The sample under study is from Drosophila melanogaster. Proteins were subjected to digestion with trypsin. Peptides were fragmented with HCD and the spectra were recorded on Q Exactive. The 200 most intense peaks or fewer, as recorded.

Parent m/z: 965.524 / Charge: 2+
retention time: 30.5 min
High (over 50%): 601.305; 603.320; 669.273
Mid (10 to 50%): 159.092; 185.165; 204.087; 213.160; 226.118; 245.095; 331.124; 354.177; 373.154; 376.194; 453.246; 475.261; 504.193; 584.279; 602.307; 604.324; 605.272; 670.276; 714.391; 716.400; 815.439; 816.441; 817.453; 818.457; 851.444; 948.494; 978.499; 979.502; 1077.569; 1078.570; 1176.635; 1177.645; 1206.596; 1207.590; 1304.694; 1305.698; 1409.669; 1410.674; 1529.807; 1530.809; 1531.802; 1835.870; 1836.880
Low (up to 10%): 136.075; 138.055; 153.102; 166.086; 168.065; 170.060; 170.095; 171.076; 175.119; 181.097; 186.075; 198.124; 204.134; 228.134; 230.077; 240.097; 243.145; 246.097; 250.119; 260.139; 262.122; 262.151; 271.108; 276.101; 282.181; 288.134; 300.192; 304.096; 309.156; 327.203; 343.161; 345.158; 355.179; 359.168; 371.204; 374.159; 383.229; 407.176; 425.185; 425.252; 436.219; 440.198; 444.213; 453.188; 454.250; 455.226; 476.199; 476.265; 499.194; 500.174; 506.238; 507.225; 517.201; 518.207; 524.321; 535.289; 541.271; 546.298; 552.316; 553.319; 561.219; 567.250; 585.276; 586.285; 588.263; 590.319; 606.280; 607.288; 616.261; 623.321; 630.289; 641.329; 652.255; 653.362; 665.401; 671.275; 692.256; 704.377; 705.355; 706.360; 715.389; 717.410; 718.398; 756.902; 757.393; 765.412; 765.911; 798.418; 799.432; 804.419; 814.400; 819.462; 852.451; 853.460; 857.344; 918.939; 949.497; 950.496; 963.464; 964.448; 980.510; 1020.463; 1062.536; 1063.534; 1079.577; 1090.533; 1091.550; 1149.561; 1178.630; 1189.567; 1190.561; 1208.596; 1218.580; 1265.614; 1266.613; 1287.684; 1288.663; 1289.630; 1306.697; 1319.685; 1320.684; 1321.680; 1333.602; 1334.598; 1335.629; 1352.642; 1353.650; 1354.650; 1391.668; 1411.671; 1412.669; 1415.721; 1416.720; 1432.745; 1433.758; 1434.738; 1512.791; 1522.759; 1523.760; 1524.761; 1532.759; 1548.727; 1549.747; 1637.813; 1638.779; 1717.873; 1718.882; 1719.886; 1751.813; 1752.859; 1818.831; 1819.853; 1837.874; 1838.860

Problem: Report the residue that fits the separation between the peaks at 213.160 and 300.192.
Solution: Difference 87.032, in line with serine (S) (residue mass 87.032).

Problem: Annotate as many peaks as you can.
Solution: 175.12 y1 +R | 601.31 y6 | 714.39 y7 +I | 815.44 y8 +T | 978.50 y9 +Y | 1077.57 y10 +V | 1176.64 y11 +V | 1304.69 y12 +Q | 1432.75 y13 +Q | 1529.81 y14 +P | 765.41 y14(2+) | 1717.87 y16 +ST | 213.16 b2 +IV | 300.19 b3 +S | 584.28 y6-17 | 1415.72 y13-17 | 1512.79 y14-17 | 282.18 b3-18 | 383.23 b4-18 | 185.17 a2 | 327.20 int. QVV | 354.18 int. PQQ | 453.25 int. PQQV | 455.23 int. TPQQ | 552.32 int. PQQVV | 136.08 imm(Y) | 355.18 int. PQQ 13C | 454.25 int. PQQV 13C | 553.32 int. PQQVV 13C | 602.31 y6 13C | 715.39 y7 13C | 765.91 y14(2+) 13C | 816.44 y8 13C | 979.50 y9 13C | 980.51 y9 13C2 | 1078.57 y10 13C | 1079.58 y10 13C2 | 1177.65 y11 13C | 1305.70 y12 13C | 1306.70 y12 13C2 | 1416.72 y13-17 13C | 1433.76 y13 13C | 1530.81 y14 13C | 1531.80 y14 13C2 | 1718.88 y16 13C | 1719.89 y16 13C2

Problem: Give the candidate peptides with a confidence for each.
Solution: IVSTPQQVVYTIPGGSQR
Reliability: 0.99

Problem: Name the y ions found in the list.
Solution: y1, y6, y7, y8, y9, y10, y11, y12, y13, y14 and y16.

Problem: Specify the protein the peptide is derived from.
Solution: Fondue, isoform B (fon, Q9VIX7), residues 240 to 257.

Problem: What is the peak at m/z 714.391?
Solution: m/z 714.391 is assigned as y7, that is, the last 7 residues (IPGGSQR), charge 1+.